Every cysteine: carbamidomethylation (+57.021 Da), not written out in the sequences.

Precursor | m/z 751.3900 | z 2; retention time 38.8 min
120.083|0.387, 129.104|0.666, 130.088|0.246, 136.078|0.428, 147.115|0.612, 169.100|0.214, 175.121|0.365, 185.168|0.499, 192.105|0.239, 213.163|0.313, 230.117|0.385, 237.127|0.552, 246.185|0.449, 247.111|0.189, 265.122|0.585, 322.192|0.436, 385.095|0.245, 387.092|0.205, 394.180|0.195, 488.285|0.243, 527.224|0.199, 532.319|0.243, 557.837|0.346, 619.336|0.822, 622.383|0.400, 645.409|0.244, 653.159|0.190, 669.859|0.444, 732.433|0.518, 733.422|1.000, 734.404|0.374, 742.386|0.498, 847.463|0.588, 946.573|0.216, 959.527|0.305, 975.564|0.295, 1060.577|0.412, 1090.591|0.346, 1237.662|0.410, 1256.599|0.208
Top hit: YTFDKDSGTLQVK, 99%
Monoisotopic mass: 1500.7460 Da
Precursor mass error: +12.9 ppm
Matched intensity: 59%
Bonds covered: 9 of 12
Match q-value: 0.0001
Neutral mass: 1500.765 Da
Stretches of unproven order: G8-Q11
Annotation:
  147.115 y1 +K
  246.185 y2 +V
  645.409 y6
  732.433 y7 +S
  847.463 y8 +D
  975.564 y9 +K
  488.285 y9^2+
  1090.591 y10 +D
  1237.662 y11 +F
  619.336 y11^2+
  669.859 y12^2+ +T
  265.122 b2 +YT
  527.224 b4 +FD
  1256.599 b11
  129.104 y1-H2O
  130.088 y1-NH3
  247.111 b2-H2O
  394.180 b3-H2O
  237.127 a2
  742.386 precursor-H2O^2+
  120.083 immonium F
  136.078 immonium Y

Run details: The peptides come from proteins digested with trypsin. Setup: Q Exactive HF-X, HCD.